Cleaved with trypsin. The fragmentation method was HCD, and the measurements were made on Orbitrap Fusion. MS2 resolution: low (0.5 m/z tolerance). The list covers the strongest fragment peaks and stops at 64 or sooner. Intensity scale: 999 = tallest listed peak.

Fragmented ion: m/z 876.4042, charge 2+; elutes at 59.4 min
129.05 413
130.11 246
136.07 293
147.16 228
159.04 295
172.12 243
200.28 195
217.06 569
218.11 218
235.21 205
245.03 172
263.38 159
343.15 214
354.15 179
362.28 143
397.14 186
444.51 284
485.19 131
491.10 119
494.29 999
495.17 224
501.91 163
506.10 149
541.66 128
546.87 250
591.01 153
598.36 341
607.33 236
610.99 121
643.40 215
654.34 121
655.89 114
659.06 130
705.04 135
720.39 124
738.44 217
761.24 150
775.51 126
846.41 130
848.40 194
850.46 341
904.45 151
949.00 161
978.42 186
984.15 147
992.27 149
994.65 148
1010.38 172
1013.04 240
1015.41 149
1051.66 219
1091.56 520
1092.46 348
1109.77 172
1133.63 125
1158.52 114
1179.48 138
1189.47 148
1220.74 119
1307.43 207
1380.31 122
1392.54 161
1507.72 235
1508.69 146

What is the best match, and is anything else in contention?
- MLDGDEPQQMLPSYK (confident)

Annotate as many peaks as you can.
129.05 -> y1-H2O | 136.07 -> imm(Y) | 147.16 -> y1 | 217.06 -> a2 | 245.03 -> b2 | 397.14 -> y3 | 494.29 -> y4 | 495.17 -> y4 isotope | 607.33 -> y5 | 610.99 -> y10 2+ | 720.39 -> y6-H2O | 738.44 -> y6 | 994.65 -> y8 | 1091.56 -> y9 | 1092.46 -> y9 isotope | 1220.74 -> y10 | 1392.54 -> y12 | 1507.72 -> y13 | 1508.69 -> y13 isotope

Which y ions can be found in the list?
y1, y3, y4, y5, y6, y8, y9, y10, y12 and y13.

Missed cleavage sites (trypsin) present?
No site was missed.

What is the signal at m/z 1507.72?
That peak, m/z 1507.72, is y13: the last 13 residues (DGDEPQQMLPSYK), charge 1+.

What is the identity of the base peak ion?
The ion y4 accounts for m/z 494.29: the last 4 residues (PSYK), charge 1+.